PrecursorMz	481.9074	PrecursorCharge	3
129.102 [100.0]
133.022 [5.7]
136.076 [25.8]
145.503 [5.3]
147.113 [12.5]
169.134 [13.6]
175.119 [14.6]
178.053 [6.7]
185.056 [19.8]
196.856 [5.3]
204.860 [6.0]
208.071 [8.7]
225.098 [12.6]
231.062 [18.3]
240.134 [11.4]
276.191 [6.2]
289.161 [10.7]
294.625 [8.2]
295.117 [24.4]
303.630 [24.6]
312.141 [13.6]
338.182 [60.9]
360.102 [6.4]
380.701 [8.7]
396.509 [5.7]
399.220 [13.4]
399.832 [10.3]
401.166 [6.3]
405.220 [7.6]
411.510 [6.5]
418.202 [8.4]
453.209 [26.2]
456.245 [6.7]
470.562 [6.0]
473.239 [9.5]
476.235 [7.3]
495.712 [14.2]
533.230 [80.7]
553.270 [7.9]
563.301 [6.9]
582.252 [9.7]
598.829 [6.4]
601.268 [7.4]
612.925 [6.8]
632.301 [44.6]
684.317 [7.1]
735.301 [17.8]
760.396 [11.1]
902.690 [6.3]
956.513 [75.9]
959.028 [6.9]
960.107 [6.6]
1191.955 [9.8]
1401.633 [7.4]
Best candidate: N(+0.98)DEKPVKVDENR (0.98)
Modified residues: deamidation on N1
Formula: C59H98N18O24
Theoretical neutral mass: 1442.7001 Da
Mass error: +0.2 ppm
Bond coverage: 9 of 11
Protein: Biopolymer transporter ExbD (Fjoh_0491, A5FMP2)
Measured neutral mass: 1442.700 Da
Fragment matches:
mz,ion
175.119,y1
231.062,b2
289.161,y2
360.102,b3
380.701,y6(2+)
405.220,y10(3+)
418.202,y3
456.245,b8(2+)
476.235,precursor-17(3+)
533.230,y4
632.301,y5
684.317,b6
760.396,y6
956.513,y8

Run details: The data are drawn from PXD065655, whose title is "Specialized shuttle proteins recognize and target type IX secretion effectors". Sample: Flavobacterium johnsoniae. Experimental condition: strain: CJ1827 (streptomycin-resistant derivative of ATCC 17061); material: cell lysate; medium: Casitone Yeast Extract (CYE); extract: anti-GFP co-immunoprecipitation after DSSO cross-linking. Proteins were digested with trypsin. The experiment used Q Exactive Plus as its mass spectrometer. Note that fragments of known charge are reported as if singly charged.